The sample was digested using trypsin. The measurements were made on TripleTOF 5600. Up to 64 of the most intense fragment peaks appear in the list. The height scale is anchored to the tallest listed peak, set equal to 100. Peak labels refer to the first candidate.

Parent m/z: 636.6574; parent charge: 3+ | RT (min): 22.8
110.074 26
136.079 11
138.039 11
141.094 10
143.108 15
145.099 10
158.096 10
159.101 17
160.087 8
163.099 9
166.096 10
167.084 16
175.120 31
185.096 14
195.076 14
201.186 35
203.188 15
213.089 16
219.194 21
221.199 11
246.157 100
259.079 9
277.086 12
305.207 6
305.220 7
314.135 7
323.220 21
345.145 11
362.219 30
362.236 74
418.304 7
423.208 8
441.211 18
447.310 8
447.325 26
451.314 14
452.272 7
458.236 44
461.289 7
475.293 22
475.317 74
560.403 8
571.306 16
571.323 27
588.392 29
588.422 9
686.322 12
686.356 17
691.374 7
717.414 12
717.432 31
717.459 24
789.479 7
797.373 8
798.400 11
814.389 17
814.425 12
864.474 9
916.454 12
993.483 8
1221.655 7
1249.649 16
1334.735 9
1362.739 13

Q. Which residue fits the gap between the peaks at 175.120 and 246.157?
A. For a gap of 71.037, the match is alanine (A), with residue mass 71.037.

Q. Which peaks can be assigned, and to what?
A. y1 (175.12) | y2 (246.16) | int(EM[Oxidation]) (277.09) | b1 (362.24) | y4-NH3 (441.21) | a2 (447.33) | y4 (458.24) | b2 (475.32) | a3 (560.40) | y5 (571.32) | b3 (588.39) | y6 (686.36) | b4 (717.43) | y7-NH3 (797.37) | y7 (814.39) | b5 (864.47)

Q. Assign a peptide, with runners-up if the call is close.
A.
- [iTRAQ8plex]-GIIEM[Oxidation]ETQDIPDAR, probability 99%

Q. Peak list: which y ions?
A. y1, y2, y4, y5, y6 and y7.

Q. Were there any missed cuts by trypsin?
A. Missed sites: 0.

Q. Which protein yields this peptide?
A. ATP synthase 24 kDa subunit, mitochondrial (Ahy_A03g011981, A0A445DS79), residues 106 to 119 (not unique: other genes encoding it, 1).

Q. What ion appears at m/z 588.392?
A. The identity of the m/z 588.392 peak is b3: the first 3 residues (GII), charge 1+.